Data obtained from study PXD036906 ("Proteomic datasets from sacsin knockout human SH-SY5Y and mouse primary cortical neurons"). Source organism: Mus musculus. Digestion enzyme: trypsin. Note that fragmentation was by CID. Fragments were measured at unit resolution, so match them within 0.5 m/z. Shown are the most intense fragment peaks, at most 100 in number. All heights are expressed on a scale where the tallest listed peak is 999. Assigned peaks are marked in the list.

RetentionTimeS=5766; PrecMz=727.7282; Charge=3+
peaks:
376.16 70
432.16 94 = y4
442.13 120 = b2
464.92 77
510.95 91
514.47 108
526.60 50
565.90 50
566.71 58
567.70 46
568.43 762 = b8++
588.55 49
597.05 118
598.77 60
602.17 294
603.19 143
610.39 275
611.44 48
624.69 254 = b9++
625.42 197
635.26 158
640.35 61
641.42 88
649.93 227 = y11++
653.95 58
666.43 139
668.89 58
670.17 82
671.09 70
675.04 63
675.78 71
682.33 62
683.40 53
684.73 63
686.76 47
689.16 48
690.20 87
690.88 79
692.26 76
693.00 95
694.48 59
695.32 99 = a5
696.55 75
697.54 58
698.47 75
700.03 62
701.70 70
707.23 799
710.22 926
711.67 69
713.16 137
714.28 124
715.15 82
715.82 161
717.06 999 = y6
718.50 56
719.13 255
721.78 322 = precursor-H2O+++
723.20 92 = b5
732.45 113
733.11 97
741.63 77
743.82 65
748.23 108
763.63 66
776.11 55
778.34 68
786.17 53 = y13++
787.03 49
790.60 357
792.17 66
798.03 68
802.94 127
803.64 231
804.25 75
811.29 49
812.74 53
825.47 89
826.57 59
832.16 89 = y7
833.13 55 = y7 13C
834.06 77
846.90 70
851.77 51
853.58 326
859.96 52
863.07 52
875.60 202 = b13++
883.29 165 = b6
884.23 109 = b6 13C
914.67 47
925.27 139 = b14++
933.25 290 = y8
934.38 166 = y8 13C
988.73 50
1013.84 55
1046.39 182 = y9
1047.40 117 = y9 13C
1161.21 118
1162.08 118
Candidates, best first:
* (+229.16)-VLPAIC(+57.02)HDITDWVVGTR (99%)
Chemical formula: C95[13C]4H158N25[15N]O27S; Share of listed intensity explained: 33%; Cleavages seen: 10 of 16; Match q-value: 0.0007; Source protein: Dynein axonemal assembly factor 5 (Dnaaf5, B9EJR8); Measured neutral mass: 2180.163 Da